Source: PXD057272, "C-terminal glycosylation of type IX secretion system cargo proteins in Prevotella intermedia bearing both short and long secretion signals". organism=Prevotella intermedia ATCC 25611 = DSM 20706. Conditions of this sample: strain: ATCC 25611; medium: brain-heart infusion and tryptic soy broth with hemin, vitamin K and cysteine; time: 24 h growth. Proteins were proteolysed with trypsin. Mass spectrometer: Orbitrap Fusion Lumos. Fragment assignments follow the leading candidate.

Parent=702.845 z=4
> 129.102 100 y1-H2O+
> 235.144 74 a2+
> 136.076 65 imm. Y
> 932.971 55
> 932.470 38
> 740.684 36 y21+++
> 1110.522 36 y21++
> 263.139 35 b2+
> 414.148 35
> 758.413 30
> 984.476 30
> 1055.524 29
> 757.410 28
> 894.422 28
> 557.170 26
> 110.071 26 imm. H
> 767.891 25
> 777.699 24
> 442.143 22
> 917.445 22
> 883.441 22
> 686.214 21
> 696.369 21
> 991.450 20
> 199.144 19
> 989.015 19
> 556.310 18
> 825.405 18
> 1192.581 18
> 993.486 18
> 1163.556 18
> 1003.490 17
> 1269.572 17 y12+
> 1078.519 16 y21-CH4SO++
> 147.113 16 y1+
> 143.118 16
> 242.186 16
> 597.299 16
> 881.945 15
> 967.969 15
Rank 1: YVVVQPGVVEGM[Oxidation]KHPDTGEDLNGSHK - low, 60%